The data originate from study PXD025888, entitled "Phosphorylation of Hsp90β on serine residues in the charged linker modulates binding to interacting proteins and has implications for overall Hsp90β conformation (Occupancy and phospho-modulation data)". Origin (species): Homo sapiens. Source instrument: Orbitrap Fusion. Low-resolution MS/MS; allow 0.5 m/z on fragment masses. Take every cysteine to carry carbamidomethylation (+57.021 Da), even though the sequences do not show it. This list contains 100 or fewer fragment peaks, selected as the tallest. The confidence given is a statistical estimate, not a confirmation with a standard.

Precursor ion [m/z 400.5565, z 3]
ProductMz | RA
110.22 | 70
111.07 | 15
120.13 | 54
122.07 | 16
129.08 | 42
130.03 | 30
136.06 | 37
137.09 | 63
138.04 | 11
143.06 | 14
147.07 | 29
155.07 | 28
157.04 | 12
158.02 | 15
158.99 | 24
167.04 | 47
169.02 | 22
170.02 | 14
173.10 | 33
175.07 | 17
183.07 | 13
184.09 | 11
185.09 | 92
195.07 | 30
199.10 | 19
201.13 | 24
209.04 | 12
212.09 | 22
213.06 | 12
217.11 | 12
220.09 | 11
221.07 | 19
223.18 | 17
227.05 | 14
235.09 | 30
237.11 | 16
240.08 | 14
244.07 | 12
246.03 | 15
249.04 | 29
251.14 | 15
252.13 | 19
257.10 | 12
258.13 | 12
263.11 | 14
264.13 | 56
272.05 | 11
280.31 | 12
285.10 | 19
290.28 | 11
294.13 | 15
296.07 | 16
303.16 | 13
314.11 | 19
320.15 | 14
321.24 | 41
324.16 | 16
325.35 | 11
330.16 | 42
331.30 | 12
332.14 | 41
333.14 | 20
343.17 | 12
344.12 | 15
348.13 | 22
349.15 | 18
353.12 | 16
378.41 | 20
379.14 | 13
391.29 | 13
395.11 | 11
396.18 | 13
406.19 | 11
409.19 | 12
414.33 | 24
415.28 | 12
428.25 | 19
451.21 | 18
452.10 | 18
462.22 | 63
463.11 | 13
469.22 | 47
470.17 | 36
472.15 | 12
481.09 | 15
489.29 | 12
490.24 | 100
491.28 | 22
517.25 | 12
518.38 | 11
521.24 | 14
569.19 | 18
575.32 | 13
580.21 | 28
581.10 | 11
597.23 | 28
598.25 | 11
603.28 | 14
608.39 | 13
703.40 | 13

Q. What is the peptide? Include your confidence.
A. R(+10.01)PPEIQHFR(+10.01)
ID confidence: very strong

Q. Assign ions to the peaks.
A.
110.22: immonium H
120.13: immonium F
167.04: y1-H2O
185.09: y1
264.13: b2
314.11: y2-H2O
332.14: y2
343.17: b3-H2O
344.12: b3-NH3
451.21: y3-H2O
469.22: y3
490.24: b4
491.28: b4 isotope
517.25: y8++
597.23: y4
598.25: y4 isotope
603.28: b5

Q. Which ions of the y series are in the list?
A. y1, y2, y3, y4 and y8.

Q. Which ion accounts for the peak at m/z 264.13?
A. The peak at m/z 264.13 is the ion b2, which here means the first 2 residues (RP), charge 1+.

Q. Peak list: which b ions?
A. b2, b4 and b5.

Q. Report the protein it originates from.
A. Histone-lysine N-methyltransferase EHMT2 (EHMT2, Q96KQ7), residues 201 to 209.